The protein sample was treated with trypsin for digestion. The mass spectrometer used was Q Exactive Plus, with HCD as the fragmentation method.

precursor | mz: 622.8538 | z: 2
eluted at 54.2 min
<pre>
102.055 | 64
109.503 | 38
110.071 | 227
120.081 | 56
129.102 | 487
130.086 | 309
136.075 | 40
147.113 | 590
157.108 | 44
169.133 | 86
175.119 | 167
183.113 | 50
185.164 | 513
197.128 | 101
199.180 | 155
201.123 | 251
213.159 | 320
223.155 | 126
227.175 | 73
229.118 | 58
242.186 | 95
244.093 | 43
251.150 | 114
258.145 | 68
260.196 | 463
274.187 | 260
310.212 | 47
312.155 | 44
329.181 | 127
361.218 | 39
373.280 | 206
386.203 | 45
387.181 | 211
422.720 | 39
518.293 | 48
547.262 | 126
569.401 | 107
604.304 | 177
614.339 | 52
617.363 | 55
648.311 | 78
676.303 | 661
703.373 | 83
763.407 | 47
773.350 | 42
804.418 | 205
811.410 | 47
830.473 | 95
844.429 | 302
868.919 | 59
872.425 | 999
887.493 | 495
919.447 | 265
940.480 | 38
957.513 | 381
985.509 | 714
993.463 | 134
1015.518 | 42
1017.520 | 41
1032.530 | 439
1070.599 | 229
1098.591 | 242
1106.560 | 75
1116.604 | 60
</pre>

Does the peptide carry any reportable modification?
Nope.

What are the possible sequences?
RGGFEEPVLLK
How sure: high

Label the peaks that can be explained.
b8 872.43, b9 985.51, b6 676.30, y1 147.11, internal-VL-CO 185.16, y1-H2O 129.10, y2 260.20, a9 957.51, internal-VL 213.16, y1-NH3 130.09, a8 844.43, b10 1098.59, a10 1070.60, b7^2 387.18, y3 373.28, internal-LL-CO 199.18, b5 547.26, y5 569.40, internal-PV 197.13, y2-H2O 242.19, internal-PV-CO 169.13, a6 648.31, internal-LL 227.18, E immonium 102.06, F immonium 120.08, prec-NH3^2 614.34, internal-PVL 310.21, b7 773.35

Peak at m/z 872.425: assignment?
The peak at m/z 872.425 is the ion b8, which here means the first 8 residues (RGGFEEPV), charge 1+.